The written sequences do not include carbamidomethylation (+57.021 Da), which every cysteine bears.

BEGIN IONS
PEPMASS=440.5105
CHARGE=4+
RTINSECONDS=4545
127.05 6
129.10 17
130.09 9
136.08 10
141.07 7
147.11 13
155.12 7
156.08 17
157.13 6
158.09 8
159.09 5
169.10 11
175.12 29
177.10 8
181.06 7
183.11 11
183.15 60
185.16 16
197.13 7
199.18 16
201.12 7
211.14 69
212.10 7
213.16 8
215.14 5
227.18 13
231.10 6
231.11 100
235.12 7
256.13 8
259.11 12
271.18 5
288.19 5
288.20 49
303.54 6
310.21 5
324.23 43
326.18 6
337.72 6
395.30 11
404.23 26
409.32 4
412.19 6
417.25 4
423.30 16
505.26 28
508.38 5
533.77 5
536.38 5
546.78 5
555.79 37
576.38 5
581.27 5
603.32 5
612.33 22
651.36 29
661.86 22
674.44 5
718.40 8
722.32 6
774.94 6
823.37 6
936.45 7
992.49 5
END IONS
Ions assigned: 158.09 -> y1-NH3 | 175.12 -> y1 | 183.15 -> a2 | 185.16 -> IV-CO internal | 197.13 -> LT-H2O internal | 199.18 -> LI-CO internal | 211.14 -> b2 | 213.16 -> IV internal | 215.14 -> LT internal | 227.18 -> LI internal | 235.12 -> PH internal | 271.18 -> y2-NH3 | 288.20 -> y2 | 324.23 -> b3 | 326.18 -> y5^2 | 404.23 -> y6^2 | 417.25 -> y3 | 423.30 -> PLIV internal | 505.26 -> y8^2 | 508.38 -> a5 | 536.38 -> b5 | 546.78 -> y9-H2O^2 | 555.79 -> y9^2 | 603.32 -> y10-H2O^2 | 612.33 -> y10^2 | 651.36 -> y5 | 661.86 -> y11^2 | 718.40 -> y12^2 | 774.94 -> y13^2 | 992.49 -> y8-NH3
Suggested sequence: IPLIVLTSDRPHELR
Assignment confidence: very strong, 99%
Close rivals: nothing close
Formula: C79H135N23O22
Calculated monoisotopic mass: 1758.0152 Da
Mass error: -1.3 ppm
Matched intensity: 61%
Bond coverage: 11 of 14
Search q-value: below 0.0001
Protein match: 2-succinyl-5-enolpyruvyl-6-hydroxy-3-cyclohexene-1-carboxylate synthase (menD, Q99V50)
Organism: Staphylococcus aureus
Order taken from the database: I1-P2, S8-D9, P11-H12

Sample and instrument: The material is from Staphylococcus aureus. The protease used was trypsin. Which instrument? Q Exactive HF.